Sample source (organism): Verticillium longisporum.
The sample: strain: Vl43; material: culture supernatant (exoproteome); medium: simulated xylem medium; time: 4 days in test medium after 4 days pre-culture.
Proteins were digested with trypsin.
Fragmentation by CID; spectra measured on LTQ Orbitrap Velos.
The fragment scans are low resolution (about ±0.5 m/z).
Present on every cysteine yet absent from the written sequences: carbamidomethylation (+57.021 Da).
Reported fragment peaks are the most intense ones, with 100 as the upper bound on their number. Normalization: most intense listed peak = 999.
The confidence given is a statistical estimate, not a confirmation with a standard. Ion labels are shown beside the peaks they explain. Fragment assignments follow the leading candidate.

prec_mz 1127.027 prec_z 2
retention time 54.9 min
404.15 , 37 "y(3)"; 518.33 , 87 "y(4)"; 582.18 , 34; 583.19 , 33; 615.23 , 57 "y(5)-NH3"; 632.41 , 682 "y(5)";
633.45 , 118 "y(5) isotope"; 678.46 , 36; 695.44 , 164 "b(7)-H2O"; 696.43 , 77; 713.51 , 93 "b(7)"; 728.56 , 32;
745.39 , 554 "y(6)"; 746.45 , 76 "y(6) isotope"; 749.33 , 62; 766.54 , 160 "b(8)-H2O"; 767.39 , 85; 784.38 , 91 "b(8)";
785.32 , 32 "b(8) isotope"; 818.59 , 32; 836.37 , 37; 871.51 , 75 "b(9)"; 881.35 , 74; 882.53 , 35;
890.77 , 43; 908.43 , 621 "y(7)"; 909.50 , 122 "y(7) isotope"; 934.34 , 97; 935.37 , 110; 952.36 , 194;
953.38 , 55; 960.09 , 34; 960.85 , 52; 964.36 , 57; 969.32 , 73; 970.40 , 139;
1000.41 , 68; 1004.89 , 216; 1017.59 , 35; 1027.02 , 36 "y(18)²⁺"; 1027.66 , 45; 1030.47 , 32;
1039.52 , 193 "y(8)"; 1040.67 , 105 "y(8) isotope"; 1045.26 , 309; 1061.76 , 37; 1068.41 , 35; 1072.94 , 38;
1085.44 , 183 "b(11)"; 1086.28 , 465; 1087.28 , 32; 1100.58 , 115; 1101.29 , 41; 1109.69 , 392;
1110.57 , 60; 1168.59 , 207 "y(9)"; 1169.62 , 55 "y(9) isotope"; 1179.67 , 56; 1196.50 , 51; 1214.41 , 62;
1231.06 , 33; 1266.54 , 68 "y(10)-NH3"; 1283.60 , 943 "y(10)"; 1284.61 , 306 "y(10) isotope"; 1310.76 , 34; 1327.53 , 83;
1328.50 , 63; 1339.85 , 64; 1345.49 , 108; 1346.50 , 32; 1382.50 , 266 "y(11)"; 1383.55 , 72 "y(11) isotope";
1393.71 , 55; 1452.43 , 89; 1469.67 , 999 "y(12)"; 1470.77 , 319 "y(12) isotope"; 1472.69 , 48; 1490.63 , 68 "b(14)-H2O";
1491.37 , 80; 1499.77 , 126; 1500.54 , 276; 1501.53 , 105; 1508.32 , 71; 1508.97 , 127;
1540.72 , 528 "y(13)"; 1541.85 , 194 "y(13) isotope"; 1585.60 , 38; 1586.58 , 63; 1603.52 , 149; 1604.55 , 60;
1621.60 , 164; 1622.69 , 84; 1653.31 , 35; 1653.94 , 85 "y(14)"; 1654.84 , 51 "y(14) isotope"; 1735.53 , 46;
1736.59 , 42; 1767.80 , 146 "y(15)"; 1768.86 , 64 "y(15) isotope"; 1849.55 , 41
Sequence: SLDGLNLASVDEMYINNNDR (secure, 99%)
Modifications: none